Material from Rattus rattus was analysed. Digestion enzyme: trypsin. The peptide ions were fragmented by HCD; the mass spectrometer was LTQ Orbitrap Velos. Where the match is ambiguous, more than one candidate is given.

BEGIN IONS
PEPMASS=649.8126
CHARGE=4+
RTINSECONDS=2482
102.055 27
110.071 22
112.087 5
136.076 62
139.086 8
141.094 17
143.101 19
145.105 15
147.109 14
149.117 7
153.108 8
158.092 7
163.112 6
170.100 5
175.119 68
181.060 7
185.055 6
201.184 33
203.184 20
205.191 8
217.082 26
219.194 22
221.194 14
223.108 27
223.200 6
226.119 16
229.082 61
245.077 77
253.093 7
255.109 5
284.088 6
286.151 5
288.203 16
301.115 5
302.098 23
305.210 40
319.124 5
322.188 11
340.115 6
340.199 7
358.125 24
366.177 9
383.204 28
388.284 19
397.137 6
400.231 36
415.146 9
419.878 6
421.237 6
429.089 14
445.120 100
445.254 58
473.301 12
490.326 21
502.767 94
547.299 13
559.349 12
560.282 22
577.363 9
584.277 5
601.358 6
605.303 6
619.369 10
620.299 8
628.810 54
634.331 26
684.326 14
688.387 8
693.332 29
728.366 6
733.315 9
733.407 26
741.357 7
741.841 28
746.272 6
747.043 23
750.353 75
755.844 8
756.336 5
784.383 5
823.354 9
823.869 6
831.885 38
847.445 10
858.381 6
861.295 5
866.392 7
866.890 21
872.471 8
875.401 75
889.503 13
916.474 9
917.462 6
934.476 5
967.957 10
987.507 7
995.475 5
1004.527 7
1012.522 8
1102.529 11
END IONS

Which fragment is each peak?
175.119 y1
400.231 y3
547.299 y4
634.331 y5
889.503 y7
445.254 y7^2
1004.527 y8
502.767 y8^2
560.282 y9^2
628.810 y10^2
693.332 y11^2
750.353 y12^2
831.885 y13^2
875.401 y14^2
747.043 y16^3
229.082 b2
358.125 b3
415.146 b4
847.445 b5
934.476 b6
158.092 y1-NH3
286.151 y2-NH3
383.204 y3-NH3
872.471 y7-NH3
987.507 y8-NH3
1102.529 y9-NH3
620.299 y10-NH3^2
684.326 y11-H2O^2
741.841 y12-NH3^2
866.392 y14-H2O^2
866.890 y14-NH3^2
340.115 b3-H2O
397.137 b4-H2O
916.474 b6-H2O
217.082 int DE-CO
226.119 int PQ
245.077 int DE
253.093 int HD
284.088 int DEG-H2O
302.098 int DEG
490.326 int GK(+304.21)
559.349 int GK(+304.21)S-H2O
577.363 int GK(+304.21)S
601.358 int EGK(+304.21)-H2O
619.369 int EGK(+304.21)
102.055 E immonium
110.071 H immonium
112.087 R-NH3 immonium
136.076 Y immonium
305.210 whole tag
917.462 b6-H2O isotope

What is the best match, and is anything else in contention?
(+42.01)-ADEGK(+304.21)SYNEHDDRVSFPQR (confidence 99%)

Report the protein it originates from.
Nuclear RNA export factor 1 (Nxf1, O88984, Rattus norvegicus), residues 2 to 20; it is shared, with other genes numbering 1.